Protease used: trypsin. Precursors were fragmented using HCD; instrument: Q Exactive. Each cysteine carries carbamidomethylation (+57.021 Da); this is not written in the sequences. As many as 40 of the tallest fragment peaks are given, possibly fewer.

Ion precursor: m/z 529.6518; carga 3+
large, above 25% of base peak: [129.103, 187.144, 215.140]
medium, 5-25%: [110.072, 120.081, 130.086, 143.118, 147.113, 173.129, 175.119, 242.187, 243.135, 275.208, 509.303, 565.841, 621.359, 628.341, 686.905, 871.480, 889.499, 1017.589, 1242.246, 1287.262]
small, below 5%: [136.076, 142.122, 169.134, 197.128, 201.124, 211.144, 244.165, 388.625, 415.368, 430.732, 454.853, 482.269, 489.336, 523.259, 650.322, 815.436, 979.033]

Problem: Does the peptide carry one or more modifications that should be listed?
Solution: No modifications to list.

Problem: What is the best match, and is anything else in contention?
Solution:
* TILELKGEVDTIKK | 0.99

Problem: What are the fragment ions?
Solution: 129.10 = y_1-18, 130.09 = y_1-17, 147.11 = y_1, 187.14 = a_2, 197.13 = b_2-18, 215.14 = b_2, 242.19 = LK internal, 243.14 = LE internal, 275.21 = y_2, 489.34 = y_4, 509.30 = y_9^2, 565.84 = y_10^2, 621.36 = y_11-18^2, 686.91 = y_12^2, 871.48 = y_8-18, 889.50 = y_8, 1017.59 = y_9